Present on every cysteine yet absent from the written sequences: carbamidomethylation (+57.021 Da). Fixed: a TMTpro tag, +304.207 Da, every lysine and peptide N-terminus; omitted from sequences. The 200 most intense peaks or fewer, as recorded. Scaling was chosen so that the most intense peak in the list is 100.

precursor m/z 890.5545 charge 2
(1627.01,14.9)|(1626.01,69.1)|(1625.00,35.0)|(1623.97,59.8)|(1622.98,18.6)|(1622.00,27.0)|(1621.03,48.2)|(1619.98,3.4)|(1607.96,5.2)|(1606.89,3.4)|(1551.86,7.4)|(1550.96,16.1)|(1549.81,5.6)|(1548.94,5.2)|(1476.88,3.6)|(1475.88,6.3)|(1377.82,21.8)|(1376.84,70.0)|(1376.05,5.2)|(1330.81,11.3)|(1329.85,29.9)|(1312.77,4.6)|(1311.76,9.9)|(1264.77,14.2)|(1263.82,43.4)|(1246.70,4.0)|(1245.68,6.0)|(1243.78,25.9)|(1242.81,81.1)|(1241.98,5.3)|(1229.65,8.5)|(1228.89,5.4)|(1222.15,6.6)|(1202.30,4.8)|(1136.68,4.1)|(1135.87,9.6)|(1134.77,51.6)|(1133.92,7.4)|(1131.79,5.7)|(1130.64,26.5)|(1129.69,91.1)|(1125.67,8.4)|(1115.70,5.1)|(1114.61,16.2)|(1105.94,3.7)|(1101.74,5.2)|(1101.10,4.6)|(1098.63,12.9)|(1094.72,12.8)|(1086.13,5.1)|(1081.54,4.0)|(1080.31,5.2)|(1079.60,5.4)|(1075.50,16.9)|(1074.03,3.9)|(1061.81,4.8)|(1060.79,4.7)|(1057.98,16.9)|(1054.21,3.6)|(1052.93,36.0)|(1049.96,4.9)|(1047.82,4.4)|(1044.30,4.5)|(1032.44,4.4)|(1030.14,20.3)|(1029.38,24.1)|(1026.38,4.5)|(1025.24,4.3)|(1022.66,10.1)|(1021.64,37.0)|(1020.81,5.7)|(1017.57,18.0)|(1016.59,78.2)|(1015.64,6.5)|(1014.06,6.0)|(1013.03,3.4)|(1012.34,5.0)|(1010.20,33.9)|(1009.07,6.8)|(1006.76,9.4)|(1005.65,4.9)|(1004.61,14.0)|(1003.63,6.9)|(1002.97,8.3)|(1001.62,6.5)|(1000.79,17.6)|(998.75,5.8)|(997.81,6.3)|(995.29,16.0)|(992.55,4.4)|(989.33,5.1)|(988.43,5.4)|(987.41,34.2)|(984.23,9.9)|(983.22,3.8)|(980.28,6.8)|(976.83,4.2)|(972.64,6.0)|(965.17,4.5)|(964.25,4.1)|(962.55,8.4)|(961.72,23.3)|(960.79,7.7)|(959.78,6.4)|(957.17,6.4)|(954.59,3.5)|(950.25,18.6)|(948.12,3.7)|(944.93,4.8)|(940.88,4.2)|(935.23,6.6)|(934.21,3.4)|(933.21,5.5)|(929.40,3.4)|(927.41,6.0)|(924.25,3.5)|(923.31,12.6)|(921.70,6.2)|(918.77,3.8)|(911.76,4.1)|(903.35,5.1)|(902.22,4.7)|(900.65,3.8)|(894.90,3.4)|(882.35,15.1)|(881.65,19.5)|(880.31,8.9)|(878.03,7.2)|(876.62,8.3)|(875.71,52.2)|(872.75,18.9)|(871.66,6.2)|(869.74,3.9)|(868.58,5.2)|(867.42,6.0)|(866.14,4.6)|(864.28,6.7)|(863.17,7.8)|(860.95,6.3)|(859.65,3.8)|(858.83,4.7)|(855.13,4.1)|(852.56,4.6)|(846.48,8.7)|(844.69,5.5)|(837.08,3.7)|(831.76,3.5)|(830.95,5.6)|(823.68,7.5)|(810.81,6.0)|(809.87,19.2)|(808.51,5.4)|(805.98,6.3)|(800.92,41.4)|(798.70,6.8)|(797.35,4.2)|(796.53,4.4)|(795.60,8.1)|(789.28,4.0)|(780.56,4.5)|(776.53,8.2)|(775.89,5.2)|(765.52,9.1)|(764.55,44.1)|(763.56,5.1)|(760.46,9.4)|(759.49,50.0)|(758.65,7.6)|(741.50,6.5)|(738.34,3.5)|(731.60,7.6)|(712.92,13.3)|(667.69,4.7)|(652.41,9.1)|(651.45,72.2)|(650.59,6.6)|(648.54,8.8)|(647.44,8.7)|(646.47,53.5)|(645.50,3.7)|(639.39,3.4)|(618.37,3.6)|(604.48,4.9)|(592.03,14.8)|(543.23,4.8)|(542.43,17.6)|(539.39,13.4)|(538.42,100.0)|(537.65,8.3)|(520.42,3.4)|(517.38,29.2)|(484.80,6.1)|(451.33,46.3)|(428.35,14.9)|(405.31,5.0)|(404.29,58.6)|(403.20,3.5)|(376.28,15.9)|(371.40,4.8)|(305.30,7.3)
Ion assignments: 451.33 y1 +K, 538.42 y2 +S, 651.45 y3 +I, 764.55 y4 +I, 1021.64 y6 +QE, 1134.77 y7 +L, 1263.82 y8 +E, 1376.84 y9 +I, 404.29 b1 +V, 517.38 b2 +I, 646.47 b3 +E, 759.49 b4 +L, 1016.59 b6 +QE, 1129.69 b7 +I, 1242.81 b8 +I, 1329.85 b9 +S, 1003.63 y6-H2O, 1004.61 y6-NH3, 741.50 b4-H2O, 1311.76 b9-H2O, 376.28 a1, 618.37 a3, 731.60 a4, 881.65 precursor-H2O²⁺, 405.31 b1 13C, 539.39 y2 13C, 647.44 b3 13C, 652.41 y3 13C, 760.46 b4 13C, 765.52 y4 13C, 1005.65 y6-NH3 13C, 1017.57 b6 13C, 1022.66 y6 13C, 1130.64 b7 13C, 1135.87 y7 13C, 1243.78 b8 13C, 1264.77 y8 13C, 1330.81 b9 13C, 1377.82 y9 13C
Assignment: VIELQEIISK (secure, 99%)
Formula: C69[13C]14H144N14[15N]4O23 | Calculated mass: 1779.1003 Da | Precursor mass error: -3.3 ppm | Cleavages seen: 8 of 9 | Organism: Homo sapiens | Residues the ladder does not order: Q5-E6

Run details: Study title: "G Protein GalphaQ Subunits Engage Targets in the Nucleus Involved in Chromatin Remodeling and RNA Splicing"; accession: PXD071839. The specimen is from Homo sapiens. Enzyme used for proteolysis: trypsin. The instrument was Orbitrap Fusion, and the fragmentation method was CID. Fragment masses are of low resolution, good to about 0.5 m/z.